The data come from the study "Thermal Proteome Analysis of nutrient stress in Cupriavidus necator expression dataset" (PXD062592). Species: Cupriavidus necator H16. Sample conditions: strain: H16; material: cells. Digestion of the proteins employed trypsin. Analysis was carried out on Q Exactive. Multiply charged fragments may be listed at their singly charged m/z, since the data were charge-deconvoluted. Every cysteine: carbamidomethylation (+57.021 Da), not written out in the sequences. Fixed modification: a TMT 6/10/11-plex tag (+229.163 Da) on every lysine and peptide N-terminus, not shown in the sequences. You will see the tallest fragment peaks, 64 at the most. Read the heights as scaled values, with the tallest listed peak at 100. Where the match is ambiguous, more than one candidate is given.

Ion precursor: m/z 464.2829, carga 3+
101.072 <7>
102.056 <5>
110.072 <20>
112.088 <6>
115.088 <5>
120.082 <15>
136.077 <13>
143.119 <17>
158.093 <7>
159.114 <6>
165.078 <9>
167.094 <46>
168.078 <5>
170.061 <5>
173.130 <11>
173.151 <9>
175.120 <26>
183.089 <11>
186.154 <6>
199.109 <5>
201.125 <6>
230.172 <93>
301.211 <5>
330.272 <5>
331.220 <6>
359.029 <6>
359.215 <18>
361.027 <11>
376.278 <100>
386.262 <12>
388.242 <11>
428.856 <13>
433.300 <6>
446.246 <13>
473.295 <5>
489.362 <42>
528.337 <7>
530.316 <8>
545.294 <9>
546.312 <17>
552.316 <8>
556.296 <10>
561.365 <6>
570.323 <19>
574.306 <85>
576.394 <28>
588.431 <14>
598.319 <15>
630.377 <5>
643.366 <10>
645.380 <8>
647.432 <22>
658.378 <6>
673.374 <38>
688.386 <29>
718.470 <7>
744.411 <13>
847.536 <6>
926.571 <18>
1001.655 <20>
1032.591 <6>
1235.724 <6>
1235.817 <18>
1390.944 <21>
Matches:
- ESQVAASLK, probability 99%
Precursor error: +2.5 ppm
Matched intensity: 49%
Bond coverage: 8 of 8
Source protein: ABC-type transporter, periplasmic component: PAAT family (H16_A3310, Q0K6J2)
Organism: Cupriavidus necator
Measured neutral mass: 1389.827 Da
Peak identities: 376.278 (y1+), 230.172 (tag ion), 574.306 (b3+), 489.362 (y2+), 673.374 (b4+), 576.394 (y3+), 647.432 (y4+), 359.215 (b1+), 546.312 (a3+), 446.246 (b2+), 744.411 (b5+), 556.296 (b3-H2O+), 645.380 (a4+), 718.470 (y5+), 101.072 (imm(Q)), 331.220 (a1+), 102.056 (imm(E))